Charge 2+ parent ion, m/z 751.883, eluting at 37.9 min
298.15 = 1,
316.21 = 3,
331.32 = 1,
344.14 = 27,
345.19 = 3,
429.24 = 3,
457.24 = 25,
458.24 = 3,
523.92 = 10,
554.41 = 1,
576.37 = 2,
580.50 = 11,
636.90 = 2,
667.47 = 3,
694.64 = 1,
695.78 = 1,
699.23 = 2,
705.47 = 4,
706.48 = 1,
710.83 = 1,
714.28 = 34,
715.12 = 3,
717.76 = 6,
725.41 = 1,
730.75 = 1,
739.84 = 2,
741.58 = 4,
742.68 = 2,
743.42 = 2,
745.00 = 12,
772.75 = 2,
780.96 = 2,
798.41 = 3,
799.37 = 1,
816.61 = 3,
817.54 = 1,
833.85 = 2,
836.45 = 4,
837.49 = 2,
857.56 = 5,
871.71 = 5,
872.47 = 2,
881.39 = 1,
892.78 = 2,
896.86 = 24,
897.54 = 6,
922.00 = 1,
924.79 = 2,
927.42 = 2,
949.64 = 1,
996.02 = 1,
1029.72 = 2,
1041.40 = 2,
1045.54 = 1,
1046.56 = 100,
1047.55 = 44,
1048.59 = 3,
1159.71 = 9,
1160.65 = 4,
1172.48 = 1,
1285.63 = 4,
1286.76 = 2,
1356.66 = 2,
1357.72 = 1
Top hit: DDILPIMENMIAK (firm)
Modified residues: none
Molecular formula: C65H111N15O21S2
Backbone bonds with an ion: 7 of 12
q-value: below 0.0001
Protein: Aspartate--tRNA ligase (aspS, A0AAC9QTV8)
Protein positions: 249-261
Precursor neutral mass: 1501.751 Da
Order not fixed by the main ion series: D1-I3, P5-I6, N9-I11
Fragment matches:
298.15 = 1 ?,
316.21 = 3 a3,
331.32 = 1 ?,
344.14 = 27 b3,
345.19 = 3 ?,
429.24 = 3 a4,
457.24 = 25 b4,
458.24 = 3 b4 13C,
523.92 = 10 y9 2+,
554.41 = 1 ?,
576.37 = 2 y5,
580.50 = 11 y10 2+,
636.90 = 2 ?,
667.47 = 3 b6,
694.64 = 1 ?,
695.78 = 1 ?,
699.23 = 2 ?,
705.47 = 4 y6,
706.48 = 1 y6 13C,
710.83 = 1 ?,
714.28 = 34 ?,
715.12 = 3 ?,
717.76 = 6 ?,
725.41 = 1 ?,
730.75 = 1 ?,
739.84 = 2 ?,
741.58 = 4 ?,
742.68 = 2 ?,
743.42 = 2 ?,
745.00 = 12 ?,
772.75 = 2 ?,
780.96 = 2 ?,
798.41 = 3 b7,
799.37 = 1 b7 13C,
816.61 = 3 ?,
817.54 = 1 ?,
833.85 = 2 ?,
836.45 = 4 y7,
837.49 = 2 y7 13C,
857.56 = 5 ?,
871.71 = 5 ?,
872.47 = 2 ?,
881.39 = 1 ?,
892.78 = 2 ?,
896.86 = 24 ?,
897.54 = 6 ?,
922.00 = 1 ?,
924.79 = 2 ?,
927.42 = 2 ?,
949.64 = 1 ?,
996.02 = 1 ?,
1029.72 = 2 ?,
1041.40 = 2 ?,
1045.54 = 1 ?,
1046.56 = 100 y9,
1047.55 = 44 y9 13C,
1048.59 = 3 ?,
1159.71 = 9 y10,
1160.65 = 4 y10 13C,
1172.48 = 1 ?,
1285.63 = 4 b11,
1286.76 = 2 b11 13C,
1356.66 = 2 b12,
1357.72 = 1 b12 13C

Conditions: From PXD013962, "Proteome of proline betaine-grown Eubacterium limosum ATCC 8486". Taxonomy: Eubacterium limosum. The sample: strain: ATCC 8486; material: cells; medium: defined medium with 50 mM proline betaine; treatment: growth substrate proline betaine. Cleaved with trypsin. Instrument of acquisition: Orbitrap Fusion. Fragment m/z values are accurate only to about 0.5.